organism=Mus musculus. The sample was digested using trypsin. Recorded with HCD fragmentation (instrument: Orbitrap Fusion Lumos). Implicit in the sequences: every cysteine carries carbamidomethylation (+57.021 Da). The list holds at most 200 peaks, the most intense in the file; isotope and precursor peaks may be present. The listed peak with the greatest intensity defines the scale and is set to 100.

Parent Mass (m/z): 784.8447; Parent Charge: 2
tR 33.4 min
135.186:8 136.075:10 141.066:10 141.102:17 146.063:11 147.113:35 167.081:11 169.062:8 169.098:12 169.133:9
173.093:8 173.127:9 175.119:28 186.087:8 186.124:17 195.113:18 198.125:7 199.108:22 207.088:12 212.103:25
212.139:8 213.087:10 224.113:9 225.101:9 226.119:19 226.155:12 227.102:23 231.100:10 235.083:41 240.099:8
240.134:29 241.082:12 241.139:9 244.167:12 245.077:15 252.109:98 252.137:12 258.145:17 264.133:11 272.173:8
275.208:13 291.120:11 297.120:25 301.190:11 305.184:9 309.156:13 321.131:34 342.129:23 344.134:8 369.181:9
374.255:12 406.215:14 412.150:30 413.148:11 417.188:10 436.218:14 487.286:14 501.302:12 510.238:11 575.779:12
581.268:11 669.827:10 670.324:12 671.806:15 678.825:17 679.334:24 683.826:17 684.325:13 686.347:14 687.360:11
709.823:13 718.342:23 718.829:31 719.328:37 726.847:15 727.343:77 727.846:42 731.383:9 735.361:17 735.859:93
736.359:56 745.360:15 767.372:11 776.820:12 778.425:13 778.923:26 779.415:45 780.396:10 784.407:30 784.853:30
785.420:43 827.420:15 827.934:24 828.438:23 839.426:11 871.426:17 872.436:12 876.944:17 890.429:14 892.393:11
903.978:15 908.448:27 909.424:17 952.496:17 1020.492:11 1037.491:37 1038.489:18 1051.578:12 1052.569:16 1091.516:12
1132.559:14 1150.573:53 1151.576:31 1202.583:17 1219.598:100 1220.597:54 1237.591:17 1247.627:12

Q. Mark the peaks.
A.
ion	m/z
y1 +K	147.113
y3 +RA	374.255
y7	908.448
y8 +E	1037.491
y9 +L	1150.573
b2 +NH	252.109
y7-H2O	890.429
y8-H2O++	510.238
y9-H2O	1132.559
y10-H3PO4	1219.598
y11-H3PO4++	678.825
b2-NH3	235.083
b3-H3PO4	321.131
a2	224.113
prec-H3PO4++	735.859
prec-H3PO4++ 13C	736.359
y8 13C	1038.489
y9 13C	1151.576
y10-H3PO4 13C	1220.597

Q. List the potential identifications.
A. NHS[Phospho]LEEEFERAK
Assignment confidence: near certain